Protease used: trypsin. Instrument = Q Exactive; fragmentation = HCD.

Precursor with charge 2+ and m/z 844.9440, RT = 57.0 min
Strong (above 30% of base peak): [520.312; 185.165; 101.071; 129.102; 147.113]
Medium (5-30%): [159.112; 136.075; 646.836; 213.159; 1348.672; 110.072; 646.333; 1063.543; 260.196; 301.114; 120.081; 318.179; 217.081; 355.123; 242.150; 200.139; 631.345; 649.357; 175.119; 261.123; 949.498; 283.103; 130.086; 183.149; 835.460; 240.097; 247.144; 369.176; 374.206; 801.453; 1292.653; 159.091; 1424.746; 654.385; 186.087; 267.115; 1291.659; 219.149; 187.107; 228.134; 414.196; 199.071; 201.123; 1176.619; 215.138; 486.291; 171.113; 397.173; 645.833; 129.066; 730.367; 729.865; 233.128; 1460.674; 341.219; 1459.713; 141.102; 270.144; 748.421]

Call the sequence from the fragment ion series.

The precursor appears at m/z 844.9440 with charge 2+; its neutral mass is 1687.873 Da.

The y ions, taken from the C-terminus, build up from water plus a proton (19.018):
y1 147.113: +128.095 = K
y2 260.196: +113.083 = L/I
y4 520.312: +260.116 = maybe L/I + M(+15.99), or P + Y; order not shown
y5 649.357: +129.045 = E
y6 748.421: +99.064 = V
y7 835.460: +87.039 = S
y8 949.498: +114.038 = N
y9 1063.543: +114.045 = N
y10 1176.619: +113.076 = L/I
y11 1291.659: +115.040 = D
y12 1348.672: +57.013 = G
How far from the last y ion to MH+? 340.21 = an unassigned stretch

b ladder (N-terminus first), start = proton (1.007):
b2 213.159: +212.152 = maybe L/I + V; order not shown
b3 341.219: +128.060 = Q

Result: (212.152 Da)QGDLNNSVE(260.116 Da)LK, incomplete where a mass is shown. Each L may be isoleucine.

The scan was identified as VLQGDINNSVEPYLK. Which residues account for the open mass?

212.152 = VL (calculated 212.152)
260.116 = PY (calculated 260.116)
Peptide mass: 1687.878 Da (calculated).

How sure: almost certain, 99%
Peak annotations:
ion	m/z
y1	147.113
y2	260.196
y4	520.312
y5	649.357
y6	748.421
y7	835.460
y8	949.498
y9	1063.543
y10	1176.619
y11	1291.659
y11²⁺	646.333
y12	1348.672
b2	213.159
b3	341.219
y1-H2O	129.102
y1-NH3	130.086
y5-H2O	631.345
y13-NH3	1459.713
y13-H2O²⁺	729.865
y13-NH3²⁺	730.367
a2	185.165
internal SV-CO	159.112
internal QG	186.087
internal SV	187.107
internal IN-CO	200.139
internal IN	228.134
internal PY-CO	233.128
internal LQ	242.150
internal PY	261.123
internal QGD	301.114
internal PYL	374.206
internal LQGD	414.196
Q immonium	101.071
Y immonium	136.075
y11²⁺ 13C	646.836
y11 13C	1292.653